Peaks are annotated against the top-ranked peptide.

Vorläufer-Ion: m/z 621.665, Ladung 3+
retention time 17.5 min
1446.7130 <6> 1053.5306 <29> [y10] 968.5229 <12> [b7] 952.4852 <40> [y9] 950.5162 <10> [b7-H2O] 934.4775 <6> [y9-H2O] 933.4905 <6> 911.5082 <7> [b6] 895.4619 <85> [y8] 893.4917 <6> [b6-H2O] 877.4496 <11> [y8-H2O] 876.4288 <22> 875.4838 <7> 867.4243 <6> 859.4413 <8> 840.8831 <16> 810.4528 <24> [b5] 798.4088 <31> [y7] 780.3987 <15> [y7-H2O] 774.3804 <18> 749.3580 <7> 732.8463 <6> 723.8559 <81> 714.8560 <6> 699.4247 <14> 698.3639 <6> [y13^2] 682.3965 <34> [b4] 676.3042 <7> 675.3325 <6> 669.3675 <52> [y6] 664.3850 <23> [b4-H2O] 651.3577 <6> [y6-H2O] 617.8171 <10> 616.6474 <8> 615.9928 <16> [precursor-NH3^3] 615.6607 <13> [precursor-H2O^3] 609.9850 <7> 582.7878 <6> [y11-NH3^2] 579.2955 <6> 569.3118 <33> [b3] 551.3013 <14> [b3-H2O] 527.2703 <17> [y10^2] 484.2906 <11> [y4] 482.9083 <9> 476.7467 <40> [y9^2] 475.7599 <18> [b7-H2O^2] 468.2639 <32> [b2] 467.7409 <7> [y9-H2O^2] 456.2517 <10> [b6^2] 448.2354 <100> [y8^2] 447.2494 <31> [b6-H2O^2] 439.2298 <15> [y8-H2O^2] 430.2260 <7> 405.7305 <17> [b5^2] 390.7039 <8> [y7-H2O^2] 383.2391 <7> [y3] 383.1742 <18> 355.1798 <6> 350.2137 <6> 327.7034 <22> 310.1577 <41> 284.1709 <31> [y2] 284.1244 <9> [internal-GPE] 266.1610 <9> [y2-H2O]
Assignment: LK[Biotin]TIQTGPEGQTVHK (about even)
Neutral mass: 1861.973 Da

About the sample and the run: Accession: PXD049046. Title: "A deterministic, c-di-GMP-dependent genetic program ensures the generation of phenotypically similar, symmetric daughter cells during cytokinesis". The sample analysed here came from Myxococcus xanthus. Conditions of this sample: material: cells; treatment: biotin 100 µM and cephalexin 35 µg/ml; time: 4 h; medium: 1% CTT liquid medium; extract: streptavidin enrichment of biotinylated proteins, on-bead tryptic digest. Digestion protease: trypsin. Setup: Orbitrap Exploris 480, HCD.